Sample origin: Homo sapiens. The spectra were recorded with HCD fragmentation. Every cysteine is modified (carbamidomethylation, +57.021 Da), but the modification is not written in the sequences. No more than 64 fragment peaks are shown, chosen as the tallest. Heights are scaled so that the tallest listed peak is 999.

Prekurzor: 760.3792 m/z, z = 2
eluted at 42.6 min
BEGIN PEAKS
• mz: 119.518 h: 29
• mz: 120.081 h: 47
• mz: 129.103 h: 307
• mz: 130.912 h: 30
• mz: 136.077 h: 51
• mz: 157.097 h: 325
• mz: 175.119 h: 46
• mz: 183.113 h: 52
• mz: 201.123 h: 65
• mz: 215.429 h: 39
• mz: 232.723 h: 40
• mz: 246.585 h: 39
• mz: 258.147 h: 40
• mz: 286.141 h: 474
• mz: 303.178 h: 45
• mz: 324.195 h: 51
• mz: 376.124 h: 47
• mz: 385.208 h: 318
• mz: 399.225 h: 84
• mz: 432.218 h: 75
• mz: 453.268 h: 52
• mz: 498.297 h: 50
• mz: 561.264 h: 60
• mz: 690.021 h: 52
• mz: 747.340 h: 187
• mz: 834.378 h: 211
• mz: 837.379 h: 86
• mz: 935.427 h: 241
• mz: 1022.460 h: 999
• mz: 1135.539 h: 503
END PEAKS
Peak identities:
175.119 → y1 +R
303.178 → y2 +Q
432.218 → y3 +E
561.264 → y4 +E
747.340 → y5 +W
834.378 → y6 +S
935.427 → y7 +T
1022.460 → y8 +S
1135.539 → y9 +L
157.097 → b2 +GV
286.141 → b3 +E
385.208 → b4 +V
498.297 → b5 +L
129.103 → a2
258.147 → a3
183.113 → internal-LS-H2O
201.123 → internal-LS
Call: GVEVLSTSWEEQR [very high, 99%]
PTMs: none
Formula: C65H102N18O24
Calculated mass: 1518.7314 Da
Error: +8.2 ppm
Intensity explained: 86%
Backbone bonds with an ion: 11 of 12